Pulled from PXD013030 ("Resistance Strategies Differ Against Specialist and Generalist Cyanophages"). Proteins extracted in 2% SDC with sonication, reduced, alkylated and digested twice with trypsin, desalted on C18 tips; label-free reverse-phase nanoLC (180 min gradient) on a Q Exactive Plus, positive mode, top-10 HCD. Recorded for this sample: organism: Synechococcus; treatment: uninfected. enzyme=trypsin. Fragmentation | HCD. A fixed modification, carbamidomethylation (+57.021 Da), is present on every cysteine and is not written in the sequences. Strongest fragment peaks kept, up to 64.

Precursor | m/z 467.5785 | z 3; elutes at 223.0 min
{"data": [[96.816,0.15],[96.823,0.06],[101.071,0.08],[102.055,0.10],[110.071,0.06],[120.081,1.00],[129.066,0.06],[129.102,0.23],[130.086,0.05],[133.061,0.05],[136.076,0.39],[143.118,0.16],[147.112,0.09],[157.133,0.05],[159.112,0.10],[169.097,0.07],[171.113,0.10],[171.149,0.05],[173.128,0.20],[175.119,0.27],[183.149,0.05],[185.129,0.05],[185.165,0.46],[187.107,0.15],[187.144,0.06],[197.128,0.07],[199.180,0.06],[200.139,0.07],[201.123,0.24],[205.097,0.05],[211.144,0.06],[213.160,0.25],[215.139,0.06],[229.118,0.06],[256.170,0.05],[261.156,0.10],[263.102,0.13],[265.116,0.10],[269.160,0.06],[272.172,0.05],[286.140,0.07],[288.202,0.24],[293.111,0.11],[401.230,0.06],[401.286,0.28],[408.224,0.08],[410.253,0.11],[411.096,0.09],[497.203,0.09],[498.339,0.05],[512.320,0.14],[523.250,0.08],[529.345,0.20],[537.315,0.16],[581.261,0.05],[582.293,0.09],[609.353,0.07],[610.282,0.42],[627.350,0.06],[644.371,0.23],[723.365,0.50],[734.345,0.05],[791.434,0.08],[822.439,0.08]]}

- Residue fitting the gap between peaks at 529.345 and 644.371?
  Gap 115.026: aspartate (D), residue mass 115.027.

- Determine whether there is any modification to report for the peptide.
  None.

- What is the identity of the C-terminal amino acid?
  R = arginine.

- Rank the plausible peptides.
  #1 YEFGIFDQLIR: 99%

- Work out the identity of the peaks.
  175.119 (y1) | 288.202 (y2) | 401.286 (y3) | 529.345 (y4) | 644.371 (y5) | 791.434 (y6) | 293.111 (b2) | 497.203 (b4) | 610.282 (b5) | 512.320 (y4-NH3) | 627.350 (y5-NH3) | 265.116 (a2) | 582.293 (a5) | 143.118 (internal GI-CO) | 171.113 (internal GI) | 205.097 (internal FG) | 263.102 (internal FD) | 101.071 (Q immonium) | 102.055 (E immonium) | 120.081 (F immonium) | 136.076 (Y immonium)

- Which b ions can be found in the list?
  b2, b4 and b5.

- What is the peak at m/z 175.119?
  What appears at m/z 175.119 is y1, namely the last residue (R), charge 1+.